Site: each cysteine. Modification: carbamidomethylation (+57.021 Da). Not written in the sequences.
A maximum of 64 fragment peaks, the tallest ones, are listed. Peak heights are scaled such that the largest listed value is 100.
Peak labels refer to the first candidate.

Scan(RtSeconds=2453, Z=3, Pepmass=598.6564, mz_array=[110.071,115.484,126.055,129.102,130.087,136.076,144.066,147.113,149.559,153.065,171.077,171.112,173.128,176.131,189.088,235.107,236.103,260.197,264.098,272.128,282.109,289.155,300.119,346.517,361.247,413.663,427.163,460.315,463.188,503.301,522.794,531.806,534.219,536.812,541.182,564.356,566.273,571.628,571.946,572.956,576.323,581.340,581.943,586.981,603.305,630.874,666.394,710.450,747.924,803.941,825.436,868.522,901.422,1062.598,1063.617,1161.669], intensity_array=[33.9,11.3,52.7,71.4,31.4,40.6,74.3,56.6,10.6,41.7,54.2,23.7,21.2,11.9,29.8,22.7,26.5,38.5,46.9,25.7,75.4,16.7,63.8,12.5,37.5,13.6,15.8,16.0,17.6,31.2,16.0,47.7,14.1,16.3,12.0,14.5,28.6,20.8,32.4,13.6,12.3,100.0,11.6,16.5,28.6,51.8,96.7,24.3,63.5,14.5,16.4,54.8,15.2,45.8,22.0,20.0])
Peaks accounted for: 110.071 -> imm(H), 129.102 -> y1-H2O, 130.087 -> y1-NH3, 136.076 -> imm(Y), 144.066 -> a1, 147.113 -> y1, 171.112 -> internal-AV, 235.107 -> internal-YA, 260.197 -> y2, 272.128 -> a2, 282.109 -> b2-H2O, 300.119 -> b2, 361.247 -> y3, 460.315 -> y4, 463.188 -> b3, 503.301 -> y9++, 522.794 -> y10-H2O++, 531.806 -> y10++, 534.219 -> b4, 581.340 -> y11++, 630.874 -> y12++, 666.394 -> y13++, 710.450 -> y6, 747.924 -> y14++, 868.522 -> y8, 1062.598 -> y10, 1161.669 -> y11
ID: [Acetyl]-EQYAVVGHSAHIVTLK
ID confidence: 0.99
Error: +0.1 ppm
Matched intensity: 65%
Backbone bonds with an ion: 12 of 15
Precursor neutral mass: 1792.947 Da
Residues whose order the peaks leave open: E1-Q2, S9-A10, H11-I12

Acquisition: Source species: Homo sapiens. Proteins were subjected to digestion with trypsin. Peptide fragmentation: HCD.